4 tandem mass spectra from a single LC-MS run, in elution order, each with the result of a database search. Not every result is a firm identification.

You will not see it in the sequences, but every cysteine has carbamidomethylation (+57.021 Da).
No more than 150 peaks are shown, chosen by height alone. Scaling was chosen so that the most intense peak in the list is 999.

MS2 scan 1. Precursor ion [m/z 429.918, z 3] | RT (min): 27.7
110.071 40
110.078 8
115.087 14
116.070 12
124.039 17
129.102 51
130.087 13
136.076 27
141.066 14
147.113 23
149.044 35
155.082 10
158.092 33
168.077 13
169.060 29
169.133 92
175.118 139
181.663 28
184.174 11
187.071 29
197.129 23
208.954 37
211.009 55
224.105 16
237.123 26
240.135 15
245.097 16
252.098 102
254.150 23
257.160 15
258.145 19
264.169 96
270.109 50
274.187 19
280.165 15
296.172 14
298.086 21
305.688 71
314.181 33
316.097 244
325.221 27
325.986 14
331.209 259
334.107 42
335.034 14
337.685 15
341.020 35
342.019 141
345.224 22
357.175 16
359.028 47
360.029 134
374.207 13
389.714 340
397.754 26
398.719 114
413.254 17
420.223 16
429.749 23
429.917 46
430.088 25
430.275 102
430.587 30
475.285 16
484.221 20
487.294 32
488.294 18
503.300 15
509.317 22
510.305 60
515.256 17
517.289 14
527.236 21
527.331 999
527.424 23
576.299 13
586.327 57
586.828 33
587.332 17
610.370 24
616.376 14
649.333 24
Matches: unassigned
Measured neutral mass: 1286.732 Da

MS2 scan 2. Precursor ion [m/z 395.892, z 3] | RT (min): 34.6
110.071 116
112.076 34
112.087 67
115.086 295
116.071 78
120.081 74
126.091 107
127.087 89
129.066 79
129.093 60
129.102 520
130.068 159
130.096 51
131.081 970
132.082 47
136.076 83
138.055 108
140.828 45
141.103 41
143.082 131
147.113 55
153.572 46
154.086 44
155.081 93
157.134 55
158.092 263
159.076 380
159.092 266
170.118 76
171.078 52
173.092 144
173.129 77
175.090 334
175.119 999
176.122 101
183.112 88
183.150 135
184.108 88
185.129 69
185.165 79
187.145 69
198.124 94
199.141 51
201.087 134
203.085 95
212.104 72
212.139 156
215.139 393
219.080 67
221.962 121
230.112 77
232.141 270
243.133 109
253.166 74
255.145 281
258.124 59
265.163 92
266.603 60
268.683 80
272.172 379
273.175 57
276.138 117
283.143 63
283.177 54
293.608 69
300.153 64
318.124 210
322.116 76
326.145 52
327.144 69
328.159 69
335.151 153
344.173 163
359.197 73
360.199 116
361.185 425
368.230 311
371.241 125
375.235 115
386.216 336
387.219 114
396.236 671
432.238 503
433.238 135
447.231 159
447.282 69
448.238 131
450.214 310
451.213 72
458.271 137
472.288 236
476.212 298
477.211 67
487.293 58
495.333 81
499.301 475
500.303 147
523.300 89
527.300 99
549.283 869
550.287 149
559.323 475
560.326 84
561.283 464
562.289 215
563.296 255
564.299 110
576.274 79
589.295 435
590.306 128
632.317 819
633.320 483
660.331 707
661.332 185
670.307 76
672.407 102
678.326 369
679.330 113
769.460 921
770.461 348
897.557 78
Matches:
* KVALTPESGAGR, probability 0.70
* something else, probability 0.30
Measured neutral mass: 1184.654 Da
Ion assignments: 175.119 (y1) | 232.141 (y2) | 158.092 (y1-NH3) | 447.231 (y5) | 360.199 (y4) | 176.122 (y1+i) | 495.333 (b5-H2O) | 576.274 (y6) | 328.159 (y7-H2O^2) | 112.087 (imm R-NH3) | 141.103 (b3-H2O^2)
Likely interfering peptide: AAM(+15.99)KPISTVPR, 3+, precursor 396.23. Ions: 143.082 (b2) | 272.172 (y2) | 371.241 (y3) | 472.288 (y4) | 559.323 (y5) | 672.407 (y6) | 769.460 (y7) | 897.557 (y8)

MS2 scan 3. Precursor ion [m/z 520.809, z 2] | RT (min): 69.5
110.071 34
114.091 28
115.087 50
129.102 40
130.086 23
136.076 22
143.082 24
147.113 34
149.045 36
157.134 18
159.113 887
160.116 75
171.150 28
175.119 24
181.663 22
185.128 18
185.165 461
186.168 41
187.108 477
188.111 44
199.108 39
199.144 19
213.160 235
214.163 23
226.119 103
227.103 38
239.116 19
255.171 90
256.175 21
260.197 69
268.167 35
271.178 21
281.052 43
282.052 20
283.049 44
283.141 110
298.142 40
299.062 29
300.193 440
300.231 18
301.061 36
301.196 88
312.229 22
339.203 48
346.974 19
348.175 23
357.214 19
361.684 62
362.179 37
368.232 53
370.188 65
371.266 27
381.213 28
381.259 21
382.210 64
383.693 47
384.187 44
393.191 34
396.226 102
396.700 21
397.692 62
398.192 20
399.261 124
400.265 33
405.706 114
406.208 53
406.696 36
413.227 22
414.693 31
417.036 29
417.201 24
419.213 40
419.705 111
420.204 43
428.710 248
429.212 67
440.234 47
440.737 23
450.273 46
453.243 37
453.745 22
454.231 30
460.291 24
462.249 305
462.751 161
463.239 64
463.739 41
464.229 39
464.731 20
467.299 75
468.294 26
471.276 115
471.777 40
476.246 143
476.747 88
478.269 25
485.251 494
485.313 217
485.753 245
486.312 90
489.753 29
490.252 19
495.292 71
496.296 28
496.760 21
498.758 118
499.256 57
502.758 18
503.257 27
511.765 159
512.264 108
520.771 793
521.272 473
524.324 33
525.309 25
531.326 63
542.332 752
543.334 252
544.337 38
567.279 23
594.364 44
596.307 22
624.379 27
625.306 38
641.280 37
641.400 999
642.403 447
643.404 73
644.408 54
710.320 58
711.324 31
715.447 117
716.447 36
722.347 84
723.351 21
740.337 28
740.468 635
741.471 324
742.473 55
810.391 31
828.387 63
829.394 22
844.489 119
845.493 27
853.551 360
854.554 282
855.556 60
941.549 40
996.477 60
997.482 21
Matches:
* VPEALAATLR, probability 0.55
* something else, probability 0.45
Measured neutral mass: 1039.603 Da
Ion assignments: 844.489 (y8) | 715.447 (y7) | 471.276 (y9^2) | 531.326 (y5) | 941.549 (y9) | 471.777 (y9^2+i) | 716.447 (y7+i) | 845.493 (y8+i) | 460.291 (y4) | 175.119 (y1) | 271.178 (y2-NH3)
Likely interfering peptide: SVIVVGPQLK, 2+, precursor 520.33. Ions: 147.113 (y1) | 187.108 (b2) | 260.197 (y2) | 300.193 (b3) | 399.261 (b4) | 485.313 (y4) | 542.332 (y5) | 641.400 (y6) | 740.468 (y7) | 853.551 (y8)

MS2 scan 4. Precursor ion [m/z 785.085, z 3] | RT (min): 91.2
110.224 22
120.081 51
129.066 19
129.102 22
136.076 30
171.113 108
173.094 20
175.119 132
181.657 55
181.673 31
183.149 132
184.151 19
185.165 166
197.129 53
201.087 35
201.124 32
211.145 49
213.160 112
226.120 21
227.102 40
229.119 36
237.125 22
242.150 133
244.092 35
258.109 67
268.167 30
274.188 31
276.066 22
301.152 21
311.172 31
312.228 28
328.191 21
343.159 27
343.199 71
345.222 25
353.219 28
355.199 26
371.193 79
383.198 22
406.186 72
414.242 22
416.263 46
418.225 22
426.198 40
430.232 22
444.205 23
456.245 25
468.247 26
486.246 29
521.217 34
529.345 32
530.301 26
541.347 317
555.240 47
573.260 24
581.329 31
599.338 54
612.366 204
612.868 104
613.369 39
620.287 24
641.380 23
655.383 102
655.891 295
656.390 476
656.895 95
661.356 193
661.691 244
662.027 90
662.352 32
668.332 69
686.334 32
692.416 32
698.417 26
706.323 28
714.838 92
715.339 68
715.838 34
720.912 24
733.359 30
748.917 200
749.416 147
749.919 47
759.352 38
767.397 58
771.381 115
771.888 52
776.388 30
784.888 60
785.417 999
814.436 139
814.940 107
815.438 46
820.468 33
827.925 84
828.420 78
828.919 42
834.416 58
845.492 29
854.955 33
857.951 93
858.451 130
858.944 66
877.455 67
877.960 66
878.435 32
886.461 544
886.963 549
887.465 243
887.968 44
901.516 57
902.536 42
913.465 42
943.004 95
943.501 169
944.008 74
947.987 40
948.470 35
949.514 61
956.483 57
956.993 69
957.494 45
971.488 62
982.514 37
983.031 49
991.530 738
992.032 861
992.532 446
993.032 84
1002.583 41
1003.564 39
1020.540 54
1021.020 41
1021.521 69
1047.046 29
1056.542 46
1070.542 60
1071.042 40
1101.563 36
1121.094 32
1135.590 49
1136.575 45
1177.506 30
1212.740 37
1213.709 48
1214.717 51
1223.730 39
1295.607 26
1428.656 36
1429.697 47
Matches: not identified
Measured neutral mass: 2352.233 Da
Several fragments fit a peptide of similar m/z: LGAEPIGSMGTDTPVAVLSQRPR, 3+, precursor 784.75. Ions: 171.113 (b2) | 175.119 (y1) | 242.150 (b3) | 371.193 (b4) | 468.247 (b5) | 581.329 (b6) | 1223.730 (y11)

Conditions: Sample species: Mycobacterium tuberculosis H37Rv. Protein cleavage by trypsin. Spectra were acquired on Orbitrap Eclipse.